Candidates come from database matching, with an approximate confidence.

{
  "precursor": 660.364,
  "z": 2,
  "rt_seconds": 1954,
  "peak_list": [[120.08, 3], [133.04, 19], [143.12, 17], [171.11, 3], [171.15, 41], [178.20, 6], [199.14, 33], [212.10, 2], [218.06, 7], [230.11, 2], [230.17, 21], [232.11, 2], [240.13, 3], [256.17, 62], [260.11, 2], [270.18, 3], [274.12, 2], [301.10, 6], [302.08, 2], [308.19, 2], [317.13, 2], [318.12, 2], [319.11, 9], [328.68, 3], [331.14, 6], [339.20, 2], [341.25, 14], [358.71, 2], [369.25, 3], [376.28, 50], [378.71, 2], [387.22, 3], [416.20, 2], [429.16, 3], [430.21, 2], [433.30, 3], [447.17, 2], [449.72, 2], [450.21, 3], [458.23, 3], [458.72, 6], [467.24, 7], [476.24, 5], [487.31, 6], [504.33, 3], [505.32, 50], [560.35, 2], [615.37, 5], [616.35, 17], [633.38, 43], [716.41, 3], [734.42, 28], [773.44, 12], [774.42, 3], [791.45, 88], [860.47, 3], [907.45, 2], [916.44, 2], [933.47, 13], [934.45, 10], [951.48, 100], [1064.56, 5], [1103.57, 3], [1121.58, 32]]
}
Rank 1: VVGIC[+57.0215]GTQEK[+229.1629]
Probability correct: 0.99
Mods: carbamidomethylation on C5 and a TMT 6/10/11-plex tag on K10
Theoretical neutral mass: 1318.7118 Da
Share of listed intensity explained: 92%
Bonds covered: 8 of 9
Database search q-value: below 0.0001
Taxon: Mus musculus
Stretches of unproven order: none
Peaks accounted for:
951.48 y6
791.45 y5
256.17 b3
376.28 y1
505.32 y2
633.38 y3
171.15 a2
199.14 b2
1121.58 y8
734.42 y4
230.17 cleaved tag
133.04 C(cam) immonium
616.35 y3-NH3
143.12 internal GI-CO
341.25 a4
933.47 y6-H2O
773.44 y5-H2O
934.45 y6-NH3
319.11 internal C[+57.0215]GT
467.24 y6-H2O++
218.06 internal C[+57.0215]G
331.14 internal GIC[+57.0215]
301.10 internal C[+57.0215]GT-H2O
487.31 y2-H2O
1064.56 y7
476.24 y6++
615.37 y3-H2O
270.18 internal VGI
774.42 y5-NH3
1103.57 y8-H2O
716.41 y4-H2O
171.11 internal GI
387.22 y5-H2O++
369.25 b4
274.12 internal IC[+57.0215]
212.10 internal TQ-H2O
447.17 internal C[+57.0215]GTQ
230.11 internal TQ
430.21 internal VGIC[+57.0215]

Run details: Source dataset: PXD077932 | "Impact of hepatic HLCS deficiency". The sample was taken from Mus musculus. Sample conditions: run type: fraction series; material: liver; genotype: Hlcs floxed; time: 24 h fasted; tmt mix: eGFP-injected control and iCre-injected Hlcs liver knockout; fraction: 17. Proteins were digested with trypsin. MS instrument: Orbitrap Fusion Lumos | fragmentation: HCD.